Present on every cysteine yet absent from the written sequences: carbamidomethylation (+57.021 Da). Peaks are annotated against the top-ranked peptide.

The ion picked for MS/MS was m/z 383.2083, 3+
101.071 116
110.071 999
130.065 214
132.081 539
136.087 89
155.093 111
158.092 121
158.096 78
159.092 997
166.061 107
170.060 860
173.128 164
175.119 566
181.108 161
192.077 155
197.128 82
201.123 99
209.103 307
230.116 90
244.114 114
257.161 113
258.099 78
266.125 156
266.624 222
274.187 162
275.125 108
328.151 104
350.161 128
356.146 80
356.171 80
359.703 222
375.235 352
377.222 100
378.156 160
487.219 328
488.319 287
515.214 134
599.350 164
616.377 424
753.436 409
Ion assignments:
101.07  immonium Q
110.07  immonium H
158.09  y1-17
159.09  immonium W
173.13  internal-TV-28
175.12  y1
181.11  internal-AH-28
201.12  internal-TV
209.10  internal-AH
257.16  y2-17
266.13  internal-HQ
266.62  b4^2
274.19  y2
275.13  internal-HH
375.24  y3
377.22  y6^2
488.32  y4
599.35  y5-17
616.38  y5
753.44  y6
Matches:
* WAHHQLTVR	99%
Modifications: none; Formula: C52H78N18O12; Monoisotopic mass: 1146.6047 Da; Intensity explained: 62%; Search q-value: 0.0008; Termini: one end was not made by the enzyme

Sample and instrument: Organism(s): Scylla paramamosain. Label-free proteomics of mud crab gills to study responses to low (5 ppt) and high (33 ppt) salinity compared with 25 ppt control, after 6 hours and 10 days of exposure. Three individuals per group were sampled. Enzyme: trypsin. Acquired on Orbitrap Fusion Lumos with HCD.